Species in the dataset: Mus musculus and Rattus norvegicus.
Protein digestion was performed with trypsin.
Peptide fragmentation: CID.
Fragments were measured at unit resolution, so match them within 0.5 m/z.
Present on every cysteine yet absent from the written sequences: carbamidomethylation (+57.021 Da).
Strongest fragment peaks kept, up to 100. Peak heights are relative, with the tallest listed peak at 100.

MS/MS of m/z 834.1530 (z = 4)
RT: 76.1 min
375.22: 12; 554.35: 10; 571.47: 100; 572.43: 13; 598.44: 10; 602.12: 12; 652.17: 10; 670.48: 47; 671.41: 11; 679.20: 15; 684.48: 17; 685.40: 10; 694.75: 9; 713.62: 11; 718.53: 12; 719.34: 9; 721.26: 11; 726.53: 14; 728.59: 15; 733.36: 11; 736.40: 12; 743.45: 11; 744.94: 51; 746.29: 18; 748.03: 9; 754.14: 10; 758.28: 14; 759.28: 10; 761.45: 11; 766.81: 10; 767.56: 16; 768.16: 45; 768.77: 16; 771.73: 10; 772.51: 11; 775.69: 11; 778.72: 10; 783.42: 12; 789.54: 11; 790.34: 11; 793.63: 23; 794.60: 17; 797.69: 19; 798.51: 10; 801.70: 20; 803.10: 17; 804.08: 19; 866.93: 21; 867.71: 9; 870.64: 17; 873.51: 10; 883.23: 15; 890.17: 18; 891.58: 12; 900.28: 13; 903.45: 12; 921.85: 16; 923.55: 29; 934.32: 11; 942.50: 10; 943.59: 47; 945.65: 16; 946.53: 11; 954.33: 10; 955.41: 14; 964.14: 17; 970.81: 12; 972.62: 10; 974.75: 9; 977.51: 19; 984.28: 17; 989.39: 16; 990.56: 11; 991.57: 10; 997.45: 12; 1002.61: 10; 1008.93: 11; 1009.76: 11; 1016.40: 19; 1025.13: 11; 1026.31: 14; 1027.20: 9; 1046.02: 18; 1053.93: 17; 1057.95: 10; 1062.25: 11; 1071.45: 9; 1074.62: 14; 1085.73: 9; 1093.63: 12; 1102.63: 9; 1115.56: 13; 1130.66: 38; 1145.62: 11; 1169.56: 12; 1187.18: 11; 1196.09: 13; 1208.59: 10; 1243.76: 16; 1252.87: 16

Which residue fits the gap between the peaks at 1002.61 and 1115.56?
The separation is 112.95, consistent with leucine or isoleucine (L/I) at residue mass 113.08.

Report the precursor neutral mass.
Result 3332.583 Da; calc: (m/z − 1.00728) × 4.

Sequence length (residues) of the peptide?
It has 29 residues.

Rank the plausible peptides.
DLTSDDVQQLQNMLGCELQAMLCVPVISR
Confidence: 99%
Close rivals: none

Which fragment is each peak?
m/z 375.22: y3
m/z 571.47: y5
m/z 670.48: y6
m/z 943.59: y8
m/z 1074.62: y9
m/z 1145.62: y10
m/z 866.93: y15^2
m/z 923.55: y16^2
m/z 1046.02: y18^2
m/z 746.29: b7
m/z 1002.61: b9
m/z 1115.56: b10
m/z 744.94: b13^2
m/z 801.70: b14^2
m/z 974.75: b17^2
m/z 1130.66: b20^2
m/z 1196.09: b21^2
m/z 1252.87: b22^2
m/z 1243.76: b11 or b22-18^2
m/z 572.43: y5 M+1
m/z 671.41: y6 M+1